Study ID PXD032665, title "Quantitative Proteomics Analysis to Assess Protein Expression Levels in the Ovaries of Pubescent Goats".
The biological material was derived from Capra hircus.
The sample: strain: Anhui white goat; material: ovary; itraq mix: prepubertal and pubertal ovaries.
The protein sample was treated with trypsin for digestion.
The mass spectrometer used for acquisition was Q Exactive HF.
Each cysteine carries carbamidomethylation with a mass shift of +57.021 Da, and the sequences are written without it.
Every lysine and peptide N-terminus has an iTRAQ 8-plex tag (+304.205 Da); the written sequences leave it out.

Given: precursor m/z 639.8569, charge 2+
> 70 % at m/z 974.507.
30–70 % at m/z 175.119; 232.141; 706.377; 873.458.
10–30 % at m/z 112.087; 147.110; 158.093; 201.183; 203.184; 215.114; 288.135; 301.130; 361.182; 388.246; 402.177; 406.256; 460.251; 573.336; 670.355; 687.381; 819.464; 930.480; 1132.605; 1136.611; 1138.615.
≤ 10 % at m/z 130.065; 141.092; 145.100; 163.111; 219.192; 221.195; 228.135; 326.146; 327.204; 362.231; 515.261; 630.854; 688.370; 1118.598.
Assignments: y1 +R = 175.12, y2 +G = 232.14, y3 +E = 361.18, y4 +V = 460.25, y5 +L = 573.34, y6 +N = 687.38, y7 +W = 873.46, b1 +T = 406.26, b3 +WN = 706.38, b4 +L = 819.46, y1-NH3 = 158.09, y2-NH3 = 215.11, y6-NH3 = 670.36, b3-H2O = 688.37, p-H2O++ = 630.85, int(NL) = 228.14, int(WN) = 301.13, int(NLV) = 327.20, imm(R-NH3) = 112.09
Candidate: TWNLVEGR
How sure: 99%
Other contenders: none in contention
Backbone bonds with an ion: 7 of 7
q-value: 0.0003
Source protein: p21-activated protein kinase-interacting protein 1 (PAK1IP1, A0A452FB78)
Position in protein: 150-157
Organism: Capra hircus
Observed mass: 1277.699 Da
Order taken from the database: none